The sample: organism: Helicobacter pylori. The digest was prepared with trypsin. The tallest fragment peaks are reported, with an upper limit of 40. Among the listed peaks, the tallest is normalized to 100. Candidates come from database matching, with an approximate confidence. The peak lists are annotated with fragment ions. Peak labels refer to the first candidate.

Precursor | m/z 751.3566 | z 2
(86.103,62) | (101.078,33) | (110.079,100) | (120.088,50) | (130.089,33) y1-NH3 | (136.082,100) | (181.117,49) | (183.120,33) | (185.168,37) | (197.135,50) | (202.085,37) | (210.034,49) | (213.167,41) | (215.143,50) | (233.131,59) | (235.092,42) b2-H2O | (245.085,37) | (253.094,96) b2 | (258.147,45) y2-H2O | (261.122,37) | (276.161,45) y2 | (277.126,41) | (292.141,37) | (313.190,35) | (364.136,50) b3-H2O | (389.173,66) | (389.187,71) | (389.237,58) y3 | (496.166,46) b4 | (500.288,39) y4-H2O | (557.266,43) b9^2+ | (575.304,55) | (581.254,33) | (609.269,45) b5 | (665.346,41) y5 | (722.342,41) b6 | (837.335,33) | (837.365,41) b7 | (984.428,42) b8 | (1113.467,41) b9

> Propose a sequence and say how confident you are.
HDENLLDFELEK (99%)

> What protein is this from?
Bifunctional anthranilate synthase component I family protein/class IV aminotransferase (HGK51_01505, A0ABD7CBW2, Helicobacter pylori), residues 400 to 411; the same sequence is also encoded elsewhere (other genes: 2).

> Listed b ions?
b2, b4, b5, b6, b7, b8 and b9.